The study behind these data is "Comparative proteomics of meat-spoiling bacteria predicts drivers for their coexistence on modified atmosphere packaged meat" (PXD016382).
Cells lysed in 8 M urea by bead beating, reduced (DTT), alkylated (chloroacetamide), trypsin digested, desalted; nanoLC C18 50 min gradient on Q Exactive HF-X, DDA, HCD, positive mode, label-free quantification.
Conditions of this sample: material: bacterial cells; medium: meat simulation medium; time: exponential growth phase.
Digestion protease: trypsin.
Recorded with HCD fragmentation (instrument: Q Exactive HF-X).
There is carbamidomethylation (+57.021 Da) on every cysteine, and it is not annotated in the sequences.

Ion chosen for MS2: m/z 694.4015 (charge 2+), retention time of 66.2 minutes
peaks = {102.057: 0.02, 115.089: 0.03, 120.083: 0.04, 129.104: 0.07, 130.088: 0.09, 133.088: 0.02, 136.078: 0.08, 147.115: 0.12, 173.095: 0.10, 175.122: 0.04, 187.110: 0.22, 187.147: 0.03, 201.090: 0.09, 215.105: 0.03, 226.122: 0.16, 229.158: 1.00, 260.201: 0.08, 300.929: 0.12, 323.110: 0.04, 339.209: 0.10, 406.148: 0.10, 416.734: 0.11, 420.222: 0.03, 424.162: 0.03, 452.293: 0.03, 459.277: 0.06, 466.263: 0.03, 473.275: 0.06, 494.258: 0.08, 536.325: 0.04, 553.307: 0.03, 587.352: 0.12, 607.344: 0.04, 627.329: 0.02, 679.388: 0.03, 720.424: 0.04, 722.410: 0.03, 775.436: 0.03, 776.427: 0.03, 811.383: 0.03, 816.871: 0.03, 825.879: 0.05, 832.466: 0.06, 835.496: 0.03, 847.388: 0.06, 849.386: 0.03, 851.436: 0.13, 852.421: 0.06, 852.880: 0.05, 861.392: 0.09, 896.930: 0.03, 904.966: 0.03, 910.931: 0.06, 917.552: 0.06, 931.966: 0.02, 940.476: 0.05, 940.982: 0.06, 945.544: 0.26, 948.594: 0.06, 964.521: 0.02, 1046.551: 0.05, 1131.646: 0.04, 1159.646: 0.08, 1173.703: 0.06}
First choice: DVPQLIWHGLPL
P(correct): 99%
Molecular formula: C67H102N16O16
Backbone bonds with an ion: 6 of 11
Protein's organism: Brochothrix thermosphacta
Residues whose order the peaks leave open: D1-V2, P3-L5, H8-G9, P11-L12
Annotation: 187.110 a2+ | 215.105 b2+ | 229.158 y2+ | 339.209 int PQL | 452.293 int PQLI | 494.258 int IWHG | 536.325 y5+ | 553.307 b5+ | 587.352 y10++ | 722.410 y6+ | 775.436 int PQLIWH | 835.496 y7+ | 1046.551 b9+ | 1131.646 a10+ | 1159.646 b10+ | 1173.703 y10+